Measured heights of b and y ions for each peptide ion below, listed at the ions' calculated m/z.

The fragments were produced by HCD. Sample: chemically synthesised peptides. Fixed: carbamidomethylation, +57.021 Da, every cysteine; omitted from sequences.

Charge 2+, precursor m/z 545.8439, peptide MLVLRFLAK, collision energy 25
147.113 56 y1+
218.150 45 y2+
245.132 70 b2+
331.234 6 y3+
344.200 21 b3+
423.782 41 y7++
478.302 8 y4+
480.324 35 y8++
613.385 4 b5+
634.404 15 y5+
747.488 40 y6+
760.454 6 b6+
846.556 100 y7+
873.538 61 b7+
944.575 75 b8+
959.640 15 y8+

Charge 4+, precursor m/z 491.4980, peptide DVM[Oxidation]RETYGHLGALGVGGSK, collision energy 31
147.113 29 y1+
174.598 3 y4++
215.103 7 b2+
224.132 3 y5++
234.145 12 y2+
291.166 14 y3+
348.188 100 y4+
374.668 4 b6++
447.256 15 y5+
498.285 7 y11++
504.278 53 y6+
526.796 5 y12++
534.618 5 y16+++
553.240 33 b9++
558.275 4 b16+++
583.630 33 y17+++
606.293 16 b18+++
608.328 7 y13++
609.782 18 b10++
638.293 63 b11++
647.282 5 b5+
673.812 58 b12++
730.354 7 b13++
745.420 35 y9+
758.864 32 b14++
858.504 10 y10+
968.414 6 b8+

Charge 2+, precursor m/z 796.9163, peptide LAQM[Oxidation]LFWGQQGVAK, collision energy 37
147.113 29 y1+
185.128 27 b2+
218.150 55 y2+
313.187 66 b3+
317.218 12 y3+
374.240 55 y4+
460.222 35 b4+
502.298 31 y5+
510.767 1 y9++
573.307 7 b5+
630.357 11 y6+
687.378 100 y7+
720.375 3 b6+
873.458 75 y8+
906.454 2 b7+
1020.526 54 y9+
1133.610 23 y10+
1280.646 3 y11+